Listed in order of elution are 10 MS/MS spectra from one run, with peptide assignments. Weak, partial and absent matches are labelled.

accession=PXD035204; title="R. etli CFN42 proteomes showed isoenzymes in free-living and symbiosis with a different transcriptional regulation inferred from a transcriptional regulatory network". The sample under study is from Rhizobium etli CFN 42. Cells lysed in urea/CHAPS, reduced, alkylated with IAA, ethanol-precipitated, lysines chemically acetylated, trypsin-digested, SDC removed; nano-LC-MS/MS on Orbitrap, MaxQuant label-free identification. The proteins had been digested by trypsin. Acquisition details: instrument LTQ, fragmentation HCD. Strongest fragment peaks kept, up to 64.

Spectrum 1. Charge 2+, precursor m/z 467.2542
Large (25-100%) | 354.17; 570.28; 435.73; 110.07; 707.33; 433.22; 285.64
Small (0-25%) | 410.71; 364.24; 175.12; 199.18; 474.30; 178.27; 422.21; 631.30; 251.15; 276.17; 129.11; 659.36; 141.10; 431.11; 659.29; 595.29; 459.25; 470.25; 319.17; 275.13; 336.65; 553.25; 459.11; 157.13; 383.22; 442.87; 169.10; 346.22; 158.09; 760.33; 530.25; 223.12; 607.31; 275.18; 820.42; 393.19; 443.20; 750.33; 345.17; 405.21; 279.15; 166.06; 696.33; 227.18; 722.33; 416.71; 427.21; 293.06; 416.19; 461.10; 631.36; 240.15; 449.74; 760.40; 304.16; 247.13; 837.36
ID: ILHHNSGR, very strong, 99%
Mass error: -0.2 ppm
Backbone bonds with an ion: 6 of 7
Source protein: Catalase-peroxidase (katG, Q2JZT8)
Residues: 36-43
Termini: one end was not made by the enzyme
Residues whose order the peaks leave open: S6-G7
Peak assignments:
y1 175.12
y3 319.17
y4 433.22
y5 570.28
y5++ 285.64
y6 707.33
y6++ 354.17
y7 820.42
y7++ 410.71
b2 227.18
b3 364.24
b4++ 251.15
y1-NH3 158.09
y4-NH3 416.19
y5-NH3 553.25
y6-H2O++ 345.17
b3-H2O 346.22
a2 199.18
internal-HH-CO 247.13
internal-HH 275.13
immonium H 110.07

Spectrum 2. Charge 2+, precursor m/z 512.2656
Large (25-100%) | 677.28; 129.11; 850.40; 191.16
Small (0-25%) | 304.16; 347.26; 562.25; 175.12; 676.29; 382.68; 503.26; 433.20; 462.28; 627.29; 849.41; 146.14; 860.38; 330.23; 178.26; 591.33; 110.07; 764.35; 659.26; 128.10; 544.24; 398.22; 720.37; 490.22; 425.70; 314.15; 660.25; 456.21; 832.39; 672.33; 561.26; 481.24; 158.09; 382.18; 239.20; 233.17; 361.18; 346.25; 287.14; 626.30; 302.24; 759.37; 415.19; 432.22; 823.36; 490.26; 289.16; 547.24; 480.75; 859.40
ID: LFHHQGER, moderate, 65%; alternatively another sequence or form, very weak, 35%
Peak assignments:
y1 175.12
y2 304.16
y3 361.18
y5 626.30
y6++ 382.18
b3 398.22
y1-NH3 158.09
y2-NH3 287.14
a2 233.17
immonium H 110.07

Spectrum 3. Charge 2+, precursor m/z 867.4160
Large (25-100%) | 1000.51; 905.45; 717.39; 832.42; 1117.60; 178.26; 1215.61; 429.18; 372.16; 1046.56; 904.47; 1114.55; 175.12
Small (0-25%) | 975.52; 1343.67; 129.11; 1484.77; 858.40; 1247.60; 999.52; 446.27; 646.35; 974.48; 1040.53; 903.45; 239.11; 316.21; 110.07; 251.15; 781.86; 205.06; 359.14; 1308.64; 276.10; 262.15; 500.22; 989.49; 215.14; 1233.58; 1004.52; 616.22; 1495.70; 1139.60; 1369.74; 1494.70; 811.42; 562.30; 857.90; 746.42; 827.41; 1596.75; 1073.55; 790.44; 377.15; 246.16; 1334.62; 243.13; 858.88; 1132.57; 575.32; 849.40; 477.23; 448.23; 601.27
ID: HTADGYVALQNDC(cam)LR as its M+1 isotope, weak, 45%; alternatively another sequence or form, weak, 55%
Peak assignments:
y1 175.12
y3 448.23
y8 989.49
y11 1308.64
y13 1494.70
b2 239.11
p-H2O++ 857.90
p-NH3++ 858.40
immonium H 110.07
y13 M+1 1495.70

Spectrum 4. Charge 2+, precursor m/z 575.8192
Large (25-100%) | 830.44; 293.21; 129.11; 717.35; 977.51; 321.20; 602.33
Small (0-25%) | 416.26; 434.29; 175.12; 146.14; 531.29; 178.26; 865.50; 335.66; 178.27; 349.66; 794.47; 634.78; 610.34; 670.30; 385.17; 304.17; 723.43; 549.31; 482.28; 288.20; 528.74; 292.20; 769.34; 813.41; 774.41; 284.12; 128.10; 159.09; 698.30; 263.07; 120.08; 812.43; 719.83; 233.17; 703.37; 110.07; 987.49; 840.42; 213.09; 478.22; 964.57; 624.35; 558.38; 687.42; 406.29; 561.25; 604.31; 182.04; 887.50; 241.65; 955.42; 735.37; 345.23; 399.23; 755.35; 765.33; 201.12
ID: DAVAALQHAVR, strong, 85%; alternatively another sequence or form, very weak, 15%
Mass error: -1.4 ppm
Backbone bonds with an ion: 8 of 10
Source protein: Glutamate synthase [NADPH] large chain (gltB, Q2K4B4)
Residues: 850-860
Termini: one end was not made by the enzyme
Residues whose order the peaks leave open: D1-A2, A9-V10
Peak assignments:
y1 175.12
y3 345.23
y4 482.28
y5 610.34
y6 723.43
y7 794.47
y8 865.50
y9 964.57
immonium H 110.07

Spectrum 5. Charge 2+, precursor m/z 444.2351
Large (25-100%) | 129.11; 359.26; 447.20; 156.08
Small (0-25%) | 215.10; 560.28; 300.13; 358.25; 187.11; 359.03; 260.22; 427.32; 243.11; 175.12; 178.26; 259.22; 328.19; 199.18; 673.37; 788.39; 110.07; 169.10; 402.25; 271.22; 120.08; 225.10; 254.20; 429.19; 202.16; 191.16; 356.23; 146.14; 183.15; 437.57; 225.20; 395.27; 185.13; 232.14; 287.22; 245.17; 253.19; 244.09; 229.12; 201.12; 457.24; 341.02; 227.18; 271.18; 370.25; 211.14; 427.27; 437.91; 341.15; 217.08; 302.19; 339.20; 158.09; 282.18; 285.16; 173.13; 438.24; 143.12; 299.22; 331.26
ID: VDLIFGSH, very strong, 99%
Mass error: +0.9 ppm
Backbone bonds with an ion: 7 of 7
Source protein: Catalase-peroxidase (katG, Q2JZT8)
Residues: 682-689
Termini: one end was not made by the enzyme
Residues whose order the peaks leave open: none
Peak assignments:
y1 156.08
y2 243.11
y3 300.13
y4 447.20
y5 560.28
y6 673.37
y7 788.39
b2 215.10
b3 328.19
y2-H2O 225.10
y4-H2O 429.19
a2 187.11
immonium H 110.07
immonium F 120.08

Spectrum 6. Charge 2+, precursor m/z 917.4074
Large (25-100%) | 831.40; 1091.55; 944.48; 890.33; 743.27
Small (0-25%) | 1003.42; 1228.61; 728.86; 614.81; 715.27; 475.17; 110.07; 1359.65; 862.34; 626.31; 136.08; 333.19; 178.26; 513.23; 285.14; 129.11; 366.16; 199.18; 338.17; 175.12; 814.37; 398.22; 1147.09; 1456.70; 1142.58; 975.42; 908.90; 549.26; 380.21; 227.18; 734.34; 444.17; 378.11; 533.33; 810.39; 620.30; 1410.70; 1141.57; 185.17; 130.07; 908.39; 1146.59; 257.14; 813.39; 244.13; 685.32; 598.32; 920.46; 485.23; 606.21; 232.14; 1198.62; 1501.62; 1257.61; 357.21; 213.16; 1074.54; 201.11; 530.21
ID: C(pyrocam)AYPMHFIPNASETGR, moderate, 75%; alternatively another sequence or form, very weak, 25%
Peak assignments:
y1 175.12
y2 232.14
y3 333.19
y5 549.26
y6 620.30
y7 734.34
y8 831.40
y9 944.48
y10 1091.55
y11 1228.61
y11++ 614.81
y12 1359.65
y13 1456.70
y13++ 728.86
y14++ 810.39
b3 378.11
b4 475.17
b5 606.21
b6 743.27
b7 890.33
b8 1003.42
b13 1501.62
y8-H2O 813.39
y8-NH3 814.37
a6 715.27
a7 862.34
a8 975.42
p-NH3++ 908.90
internal-HF-CO 257.14
internal-HF 285.14
internal-PMH 366.16
internal-HFI 398.22
internal-PMHF 513.23
internal-PMHFI 626.31
immonium H 110.07
immonium Y 136.08

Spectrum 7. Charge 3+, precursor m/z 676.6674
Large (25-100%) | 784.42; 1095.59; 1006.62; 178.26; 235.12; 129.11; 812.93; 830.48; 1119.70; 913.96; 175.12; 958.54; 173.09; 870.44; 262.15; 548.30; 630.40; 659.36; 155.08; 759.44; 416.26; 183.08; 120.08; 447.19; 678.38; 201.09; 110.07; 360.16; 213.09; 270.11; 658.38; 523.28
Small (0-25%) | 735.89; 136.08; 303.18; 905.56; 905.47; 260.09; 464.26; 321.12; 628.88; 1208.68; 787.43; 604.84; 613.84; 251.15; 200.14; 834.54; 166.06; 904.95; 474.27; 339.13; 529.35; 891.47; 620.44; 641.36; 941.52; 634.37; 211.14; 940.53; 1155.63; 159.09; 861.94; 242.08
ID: EASN(deam)GPDFIHQAETILQR as its M+1 isotope, strong, 90%
Backbone bonds with an ion: 16 of 17
Source protein: exopolyphosphatase (ppx2, Q2KA41)
Residues: 97-114
Residues whose order the peaks leave open: E1-A2
Peak assignments:
y1 175.12
y2 303.18
y3 416.26
y4 529.35
y5 630.40
y6 759.44
y7 830.48
y8 958.54
y9 1095.59
y9++ 548.30
y10 1208.68
y10++ 604.84
y11++ 678.38
y12++ 735.89
y13++ 784.42
y14++ 812.93
y15++ 870.44
y16++ 913.96
b2 201.09
y8-H2O 940.53
y8-NH3 941.52
y15-NH3++ 861.94
y16-H2O++ 904.95
b2-H2O 183.08
b3-H2O 270.11
a2 173.09
internal-GP 155.08
internal-PD 213.09
internal-SN(deam)G-H2O 242.08
internal-IH 251.15
internal-SN(deam)G 260.09
internal-PDF 360.16
immonium H 110.07
immonium F 120.08

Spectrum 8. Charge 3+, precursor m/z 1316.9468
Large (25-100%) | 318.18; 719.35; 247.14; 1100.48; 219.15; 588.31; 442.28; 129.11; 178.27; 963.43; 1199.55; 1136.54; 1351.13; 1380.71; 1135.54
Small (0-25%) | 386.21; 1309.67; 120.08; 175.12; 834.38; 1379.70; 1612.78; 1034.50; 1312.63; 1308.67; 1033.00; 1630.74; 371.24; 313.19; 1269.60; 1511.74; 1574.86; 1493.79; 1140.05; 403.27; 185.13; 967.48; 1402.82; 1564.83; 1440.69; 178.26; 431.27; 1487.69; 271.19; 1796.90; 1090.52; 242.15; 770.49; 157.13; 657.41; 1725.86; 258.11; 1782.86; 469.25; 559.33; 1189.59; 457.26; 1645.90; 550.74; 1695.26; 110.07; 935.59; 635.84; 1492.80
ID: FVALQEGNDC(cam)IYC(cam)VVDMHALTAQLVHEDMPSQTR as its M+1 isotope, very strong, 99%
Backbone bonds with an ion: 26 of 33
Source protein: Tryptophan--tRNA ligase (trpS, Q2KD81)
Residues: 30-63
Residues whose order the peaks leave open: F1-V2, G7-D9, C10-I11, P30-T33
Peak assignments:
y1 175.12
y5 588.31
y6 719.35
y7 834.38
y8 963.43
y9 1100.48
y9++ 550.74
y10 1199.55
y11 1312.63
y12 1440.69
y13 1511.74
y14 1612.78
y15 1725.86
y16 1796.90
y17++ 967.48
y18++ 1033.00
y19++ 1090.52
y20++ 1140.05
y21++ 1189.59
y22++ 1269.60
y23++ 1351.13
y25++ 1487.69
y28++ 1630.74
y29++ 1695.26
b2 247.14
b3 318.18
b4 431.27
b5 559.33
y3-H2O 386.21
a2 219.15
a4 403.27
internal-AL-CO 157.13
internal-AL 185.13
internal-LQ 242.15
internal-QE 258.11
internal-ALQ 313.19
immonium H 110.07
immonium F 120.08

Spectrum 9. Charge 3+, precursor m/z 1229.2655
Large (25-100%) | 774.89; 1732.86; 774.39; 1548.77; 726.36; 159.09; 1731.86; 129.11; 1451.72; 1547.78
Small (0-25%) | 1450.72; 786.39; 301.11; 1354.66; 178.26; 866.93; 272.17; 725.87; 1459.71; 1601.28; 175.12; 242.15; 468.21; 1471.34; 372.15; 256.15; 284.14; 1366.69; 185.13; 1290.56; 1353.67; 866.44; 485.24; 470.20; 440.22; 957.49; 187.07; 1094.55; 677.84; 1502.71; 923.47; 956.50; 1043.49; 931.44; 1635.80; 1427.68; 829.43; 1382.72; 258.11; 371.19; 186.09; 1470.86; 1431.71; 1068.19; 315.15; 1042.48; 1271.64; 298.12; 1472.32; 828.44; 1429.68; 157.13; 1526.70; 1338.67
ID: IAGENPWGEGATTLEWQLPSPPPYHQ(deam)WEQLPR, moderate, 65%; alternatively IAGENPWGEGATTLEWQLPSPPPYHQWEQ(deam)LPR, very weak, 30%
These differ only in where the modification sits.
Source protein: Cytochrome c oxidase subunit 1 (ctaD, Q2KBM2)
Residues: 533-564
Peak assignments under the best match:
y1 175.12
y2 272.17
y6 828.44
y7 957.49
y8 1094.55
y10 1354.66
y10++ 677.84
y11 1451.72
y11++ 726.36
y12 1548.77
y12++ 774.89
y13 1635.80
y14 1732.86
y14++ 866.93
y15++ 923.47
y23++ 1366.69
y25++ 1459.71
y27++ 1601.28
b2 185.13
b3 242.15
b4 371.19
b5 485.24
b26++ 1429.68
y25-H2O++ 1450.72
b5-NH3 468.21
a2 157.13
internal-GE 187.07
internal-PW-CO 256.15
internal-EQ 258.11
internal-PW 284.14
internal-GEN 301.11
internal-WQ 315.15
internal-AGEN 372.15
internal-PWGE 470.20
immonium W 159.09

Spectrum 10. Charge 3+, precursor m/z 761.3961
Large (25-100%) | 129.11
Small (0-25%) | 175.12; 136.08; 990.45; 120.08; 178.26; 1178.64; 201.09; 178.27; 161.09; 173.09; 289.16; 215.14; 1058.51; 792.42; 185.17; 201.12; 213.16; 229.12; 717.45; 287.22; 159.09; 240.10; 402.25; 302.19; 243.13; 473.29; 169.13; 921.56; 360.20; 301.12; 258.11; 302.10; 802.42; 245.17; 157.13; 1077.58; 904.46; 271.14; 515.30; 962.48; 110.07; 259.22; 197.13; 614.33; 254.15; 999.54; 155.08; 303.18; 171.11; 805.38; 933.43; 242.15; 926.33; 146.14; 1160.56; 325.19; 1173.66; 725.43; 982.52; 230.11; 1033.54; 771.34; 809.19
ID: N(deam)GEVPAGVLLGLGIGTEDDIANR as its M+1 isotope, strong, 90%
Backbone bonds with an ion: 9 of 22
Source protein: Cobalamin biosynthesis protein (cobW, Q2K7B9)
Residues: 215-237
Residues whose order the peaks leave open: N1-E3, V4-L12, T16-D19
Peak assignments:
y1 175.12
y2 289.16
y3 360.20
y4 473.29
y8 933.43
y9 990.45
y11 1160.56
b3 302.10
b13 1178.64